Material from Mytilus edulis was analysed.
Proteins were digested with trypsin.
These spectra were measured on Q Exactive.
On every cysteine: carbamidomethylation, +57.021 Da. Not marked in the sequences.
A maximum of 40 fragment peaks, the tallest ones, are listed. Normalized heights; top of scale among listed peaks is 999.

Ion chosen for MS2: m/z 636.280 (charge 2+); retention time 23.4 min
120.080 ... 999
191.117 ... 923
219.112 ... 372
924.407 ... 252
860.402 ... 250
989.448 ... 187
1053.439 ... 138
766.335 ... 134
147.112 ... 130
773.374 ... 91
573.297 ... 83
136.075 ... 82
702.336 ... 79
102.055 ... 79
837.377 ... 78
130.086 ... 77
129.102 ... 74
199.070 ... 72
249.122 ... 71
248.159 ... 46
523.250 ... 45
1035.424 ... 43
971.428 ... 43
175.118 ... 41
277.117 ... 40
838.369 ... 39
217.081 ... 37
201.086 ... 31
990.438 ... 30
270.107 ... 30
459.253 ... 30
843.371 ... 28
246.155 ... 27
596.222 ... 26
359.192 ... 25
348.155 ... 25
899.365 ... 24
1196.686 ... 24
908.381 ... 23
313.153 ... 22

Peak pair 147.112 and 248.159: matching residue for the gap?
gap=101.047; residue=threonine (T); residue mass=101.048

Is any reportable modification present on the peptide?
Yes, record oxidation on M8.

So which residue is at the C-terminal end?
The residue is lysine (K).

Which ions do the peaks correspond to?
102.06: Imm-E, 120.08: Imm-F, 129.10: y1-18, 130.09: y1-17, 147.11: y1, 191.12: a2, 199.07: int(ES-18), 201.09: int(AE), 217.08: int(ES), 219.11: b2, 248.16: y2, 249.12: int(FE-28), 277.12: int(FE), 348.16: b3, 359.19: y3-17, 459.25: y4-64, 523.25: y4, 573.30: y5-64, 702.34: y6-64, 766.34: y6, 773.37: y7-64, 837.38: y7, 860.40: y8-64, 924.41: y8, 989.45: y9-64, 1035.42: y9-18, 1053.44: y9

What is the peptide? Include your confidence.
{"AFESAENM[Oxidation]QTK": "99%"}